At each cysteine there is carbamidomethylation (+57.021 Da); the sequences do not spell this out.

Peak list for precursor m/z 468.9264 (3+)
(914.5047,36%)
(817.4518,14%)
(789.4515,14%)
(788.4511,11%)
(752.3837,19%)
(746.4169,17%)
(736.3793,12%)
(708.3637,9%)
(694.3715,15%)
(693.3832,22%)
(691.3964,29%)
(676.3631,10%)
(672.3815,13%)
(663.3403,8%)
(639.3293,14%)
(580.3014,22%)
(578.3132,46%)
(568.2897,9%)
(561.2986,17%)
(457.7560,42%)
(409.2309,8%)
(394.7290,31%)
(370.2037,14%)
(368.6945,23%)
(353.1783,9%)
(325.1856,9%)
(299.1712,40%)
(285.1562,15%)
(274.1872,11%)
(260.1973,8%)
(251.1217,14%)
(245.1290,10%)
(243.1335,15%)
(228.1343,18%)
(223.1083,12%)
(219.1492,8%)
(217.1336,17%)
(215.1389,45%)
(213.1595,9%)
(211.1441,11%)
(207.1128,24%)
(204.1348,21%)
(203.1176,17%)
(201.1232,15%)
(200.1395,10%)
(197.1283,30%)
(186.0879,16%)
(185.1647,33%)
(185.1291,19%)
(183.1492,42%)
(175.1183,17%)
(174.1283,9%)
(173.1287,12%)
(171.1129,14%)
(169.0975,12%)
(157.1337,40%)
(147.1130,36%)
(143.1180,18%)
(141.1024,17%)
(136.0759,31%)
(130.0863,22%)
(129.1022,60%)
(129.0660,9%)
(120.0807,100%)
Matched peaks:
175.1183 → y1
274.1872 → y2
561.2986 → y5
746.4169 → y7
817.4518 → y8
409.2309 → y8++
914.5047 → y9
457.7560 → y9++
213.1595 → b2
185.1647 → a2
120.0807 → imm(F)
Call: IVFMPAGKSAEVR - firm
Mods: none
Formula: C63H105N17O17S
Calculated mass: 1403.7595 Da
Precursor mass error: -1.5 ppm
Share of listed intensity explained: 23%
Bond coverage: 7 of 12
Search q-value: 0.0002
Measured neutral mass: 1403.757 Da

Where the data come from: Sample details: organism: Metallosphaera javensis; material: whole cells; treatment: none (host monoculture). Cleaved with trypsin. Mass spectrometer Orbitrap Exploris 480, fragmentation HCD.